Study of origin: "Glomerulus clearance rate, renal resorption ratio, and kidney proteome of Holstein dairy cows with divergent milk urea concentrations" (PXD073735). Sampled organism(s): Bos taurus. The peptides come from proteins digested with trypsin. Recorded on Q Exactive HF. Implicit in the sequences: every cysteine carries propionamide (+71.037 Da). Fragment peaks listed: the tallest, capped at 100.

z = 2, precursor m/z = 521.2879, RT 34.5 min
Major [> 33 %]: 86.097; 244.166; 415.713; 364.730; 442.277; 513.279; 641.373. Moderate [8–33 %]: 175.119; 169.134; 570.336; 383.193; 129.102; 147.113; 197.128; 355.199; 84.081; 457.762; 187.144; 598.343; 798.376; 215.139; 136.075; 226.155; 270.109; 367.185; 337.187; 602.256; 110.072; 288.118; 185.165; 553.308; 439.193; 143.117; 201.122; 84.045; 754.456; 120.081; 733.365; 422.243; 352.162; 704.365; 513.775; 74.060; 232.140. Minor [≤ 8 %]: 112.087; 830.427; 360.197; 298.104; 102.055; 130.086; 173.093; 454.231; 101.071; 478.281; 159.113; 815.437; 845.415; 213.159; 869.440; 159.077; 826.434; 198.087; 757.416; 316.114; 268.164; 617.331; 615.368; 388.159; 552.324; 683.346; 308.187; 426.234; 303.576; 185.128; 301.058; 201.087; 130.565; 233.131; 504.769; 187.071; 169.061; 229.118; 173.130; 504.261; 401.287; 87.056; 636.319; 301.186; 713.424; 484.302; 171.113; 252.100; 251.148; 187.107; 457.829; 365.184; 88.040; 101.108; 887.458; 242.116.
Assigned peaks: y1 (175.119); y2 (232.140); y4 (442.277); y5 (570.336); y6 (641.373); y7 (754.456); b2 (187.071); b3 (288.118); y5-NH3 (553.308); b2-H2O (169.061); b3-H2O (270.109); b4-H2O (383.193); b5-H2O (454.231); a1 (102.055); a2 (159.077); PLG internal (268.164); imm. T (74.060); imm. E-H2O (84.045); imm. L/I (86.097); imm. Q (101.071); imm. R-NH3 (112.087)
Leading candidate: EGTLAQPLGR
Posterior probability: 99%
Formula: C44H76N14O15; Calculated mass: 1040.5615 Da; Bonds covered: 7 of 9; Source protein: L-fucose dehydrogenase (HSD17B14, Q9MYP6); Residues: 208-217; Organism: Bos taurus; Residues whose order the peaks leave open: E1-G2, P7-L8